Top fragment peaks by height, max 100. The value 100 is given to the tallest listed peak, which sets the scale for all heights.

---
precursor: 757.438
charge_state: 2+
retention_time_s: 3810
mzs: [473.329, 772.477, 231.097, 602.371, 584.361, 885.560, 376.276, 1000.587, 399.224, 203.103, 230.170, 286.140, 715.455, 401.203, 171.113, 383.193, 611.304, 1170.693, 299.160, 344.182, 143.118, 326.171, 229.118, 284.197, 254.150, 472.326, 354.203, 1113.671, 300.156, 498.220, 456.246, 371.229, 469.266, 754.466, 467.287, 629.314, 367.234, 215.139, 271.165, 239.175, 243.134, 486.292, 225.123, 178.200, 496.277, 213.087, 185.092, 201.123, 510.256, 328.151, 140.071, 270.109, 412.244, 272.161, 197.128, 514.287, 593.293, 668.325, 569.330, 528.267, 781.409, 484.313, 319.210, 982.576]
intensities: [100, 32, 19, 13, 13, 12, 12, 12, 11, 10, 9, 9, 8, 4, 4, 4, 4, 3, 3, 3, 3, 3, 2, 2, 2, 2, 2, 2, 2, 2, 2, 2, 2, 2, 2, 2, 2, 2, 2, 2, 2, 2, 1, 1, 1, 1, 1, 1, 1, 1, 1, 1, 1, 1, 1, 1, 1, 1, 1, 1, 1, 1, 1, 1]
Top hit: TELGLDLGLEPK[+229.1629] - confident, 99%
Theoretical neutral mass: 1512.8602 Da | Share of listed intensity explained: 89% | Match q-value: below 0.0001 | Protein match: Protein LYRIC (Mtdh, Q80WJ7) | Protein's organism: Mus musculus | Neutral mass: 1512.861 Da | Stretches of unproven order: T1-E2
Peak assignments: 473.329 [y2]; 772.477 [y5]; 231.097 [b2]; 602.371 [y3]; 584.361 [y3-18]; 885.560 [y6]; 376.276 [y1]; 1000.587 [y7]; 399.224 [internal LGLD]; 203.103 [a2]; 230.170 [intact tag]; 286.140 [internal GLD]; 715.455 [y4]; 401.203 [b4]; 171.113 [internal LG]; 383.193 [b4-18]; 611.304 [b6-18]; 1170.693 [y9]; 344.182 [b3]; 143.118 [internal LG-28]; 326.171 [b3-18]; 229.118 [internal LD]; 284.197 [internal LGL]; 1113.671 [y8]; 300.156 [internal ELG]; 754.466 [y5-18]; 629.314 [b6]; 215.139 [internal EL-28]; 243.134 [internal EL]; 486.292 [a5]; 225.123 [internal EL-18]; 496.277 [b5-18]; 213.087 [b2-18]; 201.123 [internal LD-28]; 514.287 [b5]; 781.409 [b8-18]; 982.576 [y7-18]

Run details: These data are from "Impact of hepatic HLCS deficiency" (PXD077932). The sample originates from Mus musculus. Recorded for this sample: run type: fraction series; material: liver; genotype: Hlcs floxed; time: 24 h fasted; tmt mix: eGFP-injected control and iCre-injected Hlcs liver knockout; fraction: 16. Protein cleavage by trypsin. Mass spectrometer Orbitrap Fusion Lumos, fragmentation HCD.